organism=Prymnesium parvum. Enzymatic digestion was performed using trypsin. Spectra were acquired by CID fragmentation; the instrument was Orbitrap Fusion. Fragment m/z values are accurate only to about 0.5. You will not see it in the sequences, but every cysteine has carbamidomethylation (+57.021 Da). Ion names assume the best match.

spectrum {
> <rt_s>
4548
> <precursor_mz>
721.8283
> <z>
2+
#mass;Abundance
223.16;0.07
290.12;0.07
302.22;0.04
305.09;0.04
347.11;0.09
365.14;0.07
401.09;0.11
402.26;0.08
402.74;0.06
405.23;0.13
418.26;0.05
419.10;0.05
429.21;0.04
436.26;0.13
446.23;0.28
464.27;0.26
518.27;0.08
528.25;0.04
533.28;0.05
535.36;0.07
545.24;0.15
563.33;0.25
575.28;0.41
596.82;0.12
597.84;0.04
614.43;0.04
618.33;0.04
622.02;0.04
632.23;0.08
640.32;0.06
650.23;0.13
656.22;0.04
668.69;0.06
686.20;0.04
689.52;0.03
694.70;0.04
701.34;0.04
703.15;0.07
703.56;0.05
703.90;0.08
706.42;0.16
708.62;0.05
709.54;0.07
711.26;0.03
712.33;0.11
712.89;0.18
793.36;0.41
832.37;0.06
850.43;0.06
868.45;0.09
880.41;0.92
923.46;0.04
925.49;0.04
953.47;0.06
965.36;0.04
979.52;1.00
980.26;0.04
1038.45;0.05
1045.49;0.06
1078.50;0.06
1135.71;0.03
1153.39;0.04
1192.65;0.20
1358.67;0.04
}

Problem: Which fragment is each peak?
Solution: a2 = 223.16 | b4-H2O = 347.11 | b4 = 365.14 | y3 = 405.23 | a5 = 436.26 | b5-H2O = 446.23 | b5 = 464.27 | y4 = 518.27 | a6 = 535.36 | b6-H2O = 545.24 | b6 = 563.33 | y5 = 575.28 | y12^2 = 596.82 | b7-H2O = 632.23 | b7 = 650.23 | y6 = 706.42 | p-H2O^2 = 712.89 | y7 = 793.36 | b9-H2O = 850.43 | b9 = 868.45 | y8 = 880.41 | b10 = 925.49 | y9 = 979.52 | b11 = 1038.45 | y10 = 1078.50 | y12 = 1192.65

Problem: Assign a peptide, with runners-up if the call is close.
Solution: SYGGVVSSMGLDDR
Probability: 99%

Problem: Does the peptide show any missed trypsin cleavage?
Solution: No missed sites.

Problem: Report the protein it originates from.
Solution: glucan endo-1,3-beta-D-glucosidase (AB1Y20_000769, A0AB34K8Y8), residues 677 to 690.

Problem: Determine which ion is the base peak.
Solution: You are looking at y9 at m/z 979.52, which corresponds to the last 9 residues (VSSMGLDDR), charge 1+.

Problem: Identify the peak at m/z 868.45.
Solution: Assignment for m/z 868.45: b9, i.e. the first 9 residues (SYGGVVSSM), charge 1+.